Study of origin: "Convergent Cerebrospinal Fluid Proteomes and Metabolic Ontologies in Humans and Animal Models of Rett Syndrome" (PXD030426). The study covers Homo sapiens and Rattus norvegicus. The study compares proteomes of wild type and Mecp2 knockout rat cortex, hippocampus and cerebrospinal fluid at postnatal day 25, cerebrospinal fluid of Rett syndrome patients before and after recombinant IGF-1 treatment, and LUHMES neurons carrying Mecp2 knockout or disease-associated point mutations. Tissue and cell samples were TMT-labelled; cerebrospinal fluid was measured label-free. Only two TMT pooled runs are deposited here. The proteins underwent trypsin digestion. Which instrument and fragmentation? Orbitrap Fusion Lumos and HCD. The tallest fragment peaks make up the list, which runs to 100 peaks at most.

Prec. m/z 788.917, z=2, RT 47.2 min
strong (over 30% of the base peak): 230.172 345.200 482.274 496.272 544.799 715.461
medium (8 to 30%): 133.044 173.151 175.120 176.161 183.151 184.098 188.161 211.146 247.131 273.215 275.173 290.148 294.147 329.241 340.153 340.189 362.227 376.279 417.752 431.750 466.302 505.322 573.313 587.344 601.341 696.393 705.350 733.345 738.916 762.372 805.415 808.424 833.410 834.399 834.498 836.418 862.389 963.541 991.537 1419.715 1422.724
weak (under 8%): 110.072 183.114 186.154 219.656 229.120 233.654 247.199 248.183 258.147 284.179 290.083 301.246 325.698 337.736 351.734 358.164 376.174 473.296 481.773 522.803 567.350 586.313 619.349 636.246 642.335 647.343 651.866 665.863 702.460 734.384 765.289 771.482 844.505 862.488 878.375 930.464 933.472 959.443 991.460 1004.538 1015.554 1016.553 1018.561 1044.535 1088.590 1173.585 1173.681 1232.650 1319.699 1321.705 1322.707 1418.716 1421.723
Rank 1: [TMT6plex]-DK[Succinyl]C[Carbamidomethyl]EPLEK[TMT6plex]
Confidence: high
Could also be: nothing close
Formula: C62[13C]8H115N13[15N]2O23S | Intensity explained: 27% | Observed mass: 1575.819 Da | Stretches of unproven order: none
What each peak is:
- y1, 376.28
- y2, 505.32
- y4, 715.46
- y5, 844.51
- y6, 1004.54
- y7, 1232.65
- b1, 345.20
- b2, 573.31
- b3, 733.35
- b4, 862.39
- b5, 959.44
- a3, 705.35
- a4, 834.40
- Imm-C(cam), 133.04
- whole tag, 230.17